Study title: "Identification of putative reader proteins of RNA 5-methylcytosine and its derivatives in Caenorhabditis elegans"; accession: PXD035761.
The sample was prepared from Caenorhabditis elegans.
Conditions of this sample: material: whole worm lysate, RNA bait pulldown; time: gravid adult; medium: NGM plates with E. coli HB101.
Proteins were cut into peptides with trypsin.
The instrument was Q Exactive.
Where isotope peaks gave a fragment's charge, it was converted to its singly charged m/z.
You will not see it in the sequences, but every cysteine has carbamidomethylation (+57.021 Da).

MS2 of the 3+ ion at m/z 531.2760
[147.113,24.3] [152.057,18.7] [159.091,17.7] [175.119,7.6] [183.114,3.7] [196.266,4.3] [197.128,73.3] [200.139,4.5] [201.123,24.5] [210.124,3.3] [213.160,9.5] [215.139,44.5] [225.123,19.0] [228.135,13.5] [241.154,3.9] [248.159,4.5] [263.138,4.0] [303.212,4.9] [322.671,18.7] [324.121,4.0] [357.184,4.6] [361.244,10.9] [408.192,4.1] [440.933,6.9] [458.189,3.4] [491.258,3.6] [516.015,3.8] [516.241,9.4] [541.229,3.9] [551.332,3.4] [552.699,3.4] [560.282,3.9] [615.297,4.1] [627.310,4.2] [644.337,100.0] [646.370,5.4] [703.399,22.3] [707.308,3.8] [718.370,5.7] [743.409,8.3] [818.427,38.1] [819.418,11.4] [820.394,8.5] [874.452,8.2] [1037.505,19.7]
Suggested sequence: VEQVVYMVPEDRK
Confidence: 0.98
Modifications: none; Theoretical neutral mass: 1590.8076 Da; Backbone bonds with an ion: 7 of 12; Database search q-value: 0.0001; Species: Caenorhabditis elegans; Neutral mass: 1590.806 Da; Order not shown by the fragments: V1-Q3, P9-D11
Identified fragments: 147.11 y1+; 201.12 a2+; 303.21 y2+; 322.67 y5++; 357.18 b3+; 560.28 y9-NH3++; 627.31 y5-NH3+; 644.34 y5+; 718.37 b6+; 743.41 y6+; 874.45 y7+; 1037.51 y8+